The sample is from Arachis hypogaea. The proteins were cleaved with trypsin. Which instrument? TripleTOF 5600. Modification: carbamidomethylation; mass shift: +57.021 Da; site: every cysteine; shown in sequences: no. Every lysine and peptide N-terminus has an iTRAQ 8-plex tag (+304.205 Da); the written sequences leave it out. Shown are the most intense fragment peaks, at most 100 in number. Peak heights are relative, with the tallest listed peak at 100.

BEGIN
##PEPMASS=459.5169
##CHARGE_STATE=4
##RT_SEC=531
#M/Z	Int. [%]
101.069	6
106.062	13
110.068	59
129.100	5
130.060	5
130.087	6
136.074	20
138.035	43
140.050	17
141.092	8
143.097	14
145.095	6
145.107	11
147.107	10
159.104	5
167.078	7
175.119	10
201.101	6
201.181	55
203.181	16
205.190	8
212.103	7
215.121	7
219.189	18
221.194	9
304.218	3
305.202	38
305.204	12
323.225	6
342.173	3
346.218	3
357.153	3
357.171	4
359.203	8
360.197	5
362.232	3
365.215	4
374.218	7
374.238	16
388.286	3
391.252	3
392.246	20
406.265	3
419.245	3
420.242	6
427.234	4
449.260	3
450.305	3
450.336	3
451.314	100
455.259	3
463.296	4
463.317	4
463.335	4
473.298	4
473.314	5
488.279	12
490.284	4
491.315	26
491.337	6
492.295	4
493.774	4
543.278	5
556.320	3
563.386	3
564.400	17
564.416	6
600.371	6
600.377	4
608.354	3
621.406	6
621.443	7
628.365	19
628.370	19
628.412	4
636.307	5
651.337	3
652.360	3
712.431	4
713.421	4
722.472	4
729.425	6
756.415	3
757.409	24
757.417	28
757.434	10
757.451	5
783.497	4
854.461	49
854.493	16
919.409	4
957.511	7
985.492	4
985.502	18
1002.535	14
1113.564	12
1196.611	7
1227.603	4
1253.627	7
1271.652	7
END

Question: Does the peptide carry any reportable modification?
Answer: No, none to report.

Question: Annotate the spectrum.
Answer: 451.314 is y1 +K | 564.400 is y2 +L | 722.472 is y4 +TG | 392.246 is b1 +S | 491.315 is b2 +V | 628.370 is b3 +H | 757.417 is b4 +E | 854.461 is b5 +P | 985.502 is b6 +M | 1113.564 is b7 +Q | 1271.652 is b9 +TG | 473.298 is b2-18 | 1196.611 is b8-18 | 1253.627 is b9-18 | 463.317 is a2 | 600.377 is a3 | 957.511 is a6 | 455.259 is p-17^4 | 110.068 is immonium H

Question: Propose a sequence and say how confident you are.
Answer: SVHEPMQTGLK
Confidence: 0.99

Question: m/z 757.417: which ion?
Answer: m/z 757.417 is assigned as b4, that is, the first 4 residues (SVHE), charge 1+.